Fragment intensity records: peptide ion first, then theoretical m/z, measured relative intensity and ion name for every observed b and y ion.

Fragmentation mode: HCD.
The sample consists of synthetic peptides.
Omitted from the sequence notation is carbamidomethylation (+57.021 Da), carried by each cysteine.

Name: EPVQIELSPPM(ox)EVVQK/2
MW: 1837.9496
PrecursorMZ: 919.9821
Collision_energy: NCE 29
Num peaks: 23
147.113 4 y1+
227.103 3 b2+
275.171 7 y2+
374.240 11 y3+
454.230 17 b4+
472.250 2 y8++
473.308 4 y4+
567.314 15 b5+
602.351 3 y5+
693.371 1 y12++
696.356 12 b6+
749.386 3 y6+
809.440 8 b7+
846.439 8 y7+
855.461 1 y15++
896.472 10 b8+
943.492 100 y8+
1030.524 48 y9+
1143.608 22 y10+
1272.650 30 y11+
1385.734 15 y12+
1513.793 3 y13+
1612.861 1 y14+

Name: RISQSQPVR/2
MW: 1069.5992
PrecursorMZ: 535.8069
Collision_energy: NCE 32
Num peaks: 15
175.119 100 y1+
270.192 6 b2+
286.661 3 b5++
350.690 9 b6++
371.240 19 y3+
399.217 9 b7++
485.283 6 b4+
499.299 6 y4+
572.315 12 b5+
586.331 9 y5+
700.374 94 b6+
714.389 6 y6+
801.421 34 y7+
896.495 59 b8+
914.505 44 y8+

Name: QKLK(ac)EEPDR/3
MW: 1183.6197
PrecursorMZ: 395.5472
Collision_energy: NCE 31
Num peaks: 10
175.119 71 y1+
194.103 20 y3++
290.146 17 y2+
370.245 17 b3+
387.199 100 y3+
516.241 19 y4+
528.788 4 y8++
645.284 20 y5+
815.389 13 y6+
928.473 4 y7+

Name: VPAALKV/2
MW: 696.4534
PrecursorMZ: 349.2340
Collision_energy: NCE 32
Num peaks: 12
118.086 21 y1+
197.128 8 b2+
246.181 56 y2+
290.694 6 b6++
299.700 100 y6++
339.203 3 b4+
359.265 15 y3+
430.302 30 y4+
452.287 1 b5+
501.340 59 y5+
580.382 3 b6+
598.392 25 y6+

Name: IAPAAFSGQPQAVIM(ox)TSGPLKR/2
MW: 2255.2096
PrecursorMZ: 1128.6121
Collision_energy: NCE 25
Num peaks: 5
175.119 12 y1+
843.436 50 b9+
1018.571 12 y9+
1036.552 100 y20++
1413.788 75 y13+

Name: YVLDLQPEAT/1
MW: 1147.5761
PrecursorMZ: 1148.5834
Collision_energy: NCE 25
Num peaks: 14
263.139 16 b2+
320.145 1 y3+
376.223 9 b3+
417.198 63 y4+
491.250 43 b4+
545.257 23 y5+
604.334 41 b5+
658.341 2 y6+
732.393 100 b6+
773.368 2 y7+
829.445 3 b7+
886.452 4 y8+
958.488 6 b8+
1029.525 14 b9+

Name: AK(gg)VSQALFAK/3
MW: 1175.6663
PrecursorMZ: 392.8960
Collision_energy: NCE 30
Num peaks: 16
147.113 56 y1+
183.113 7 y3++
218.150 71 y2+
239.655 5 y4++
250.645 8 b4++
314.182 35 b2+
365.218 100 y3+
413.251 34 b3+
478.302 50 y4+
500.283 10 b4+
549.340 61 y5+
628.341 17 b5+
677.398 8 y6+
699.378 11 b6+
764.430 17 y7+
863.499 7 y8+

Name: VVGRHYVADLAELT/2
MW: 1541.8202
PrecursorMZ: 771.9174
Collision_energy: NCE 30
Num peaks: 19
120.066 4 y1+
199.144 2 b2+
233.150 11 y2+
362.192 1 y3+
406.232 6 b7++
412.267 3 b4+
441.751 5 b8++
499.264 100 b9++
549.326 4 b5+
555.806 57 b10++
591.325 64 b11++
655.846 73 b12++
712.389 15 b6+
811.457 10 b7+
882.494 6 b8+
997.521 18 b9+
1110.605 7 b10+
1181.643 9 b11+
1310.685 15 b12+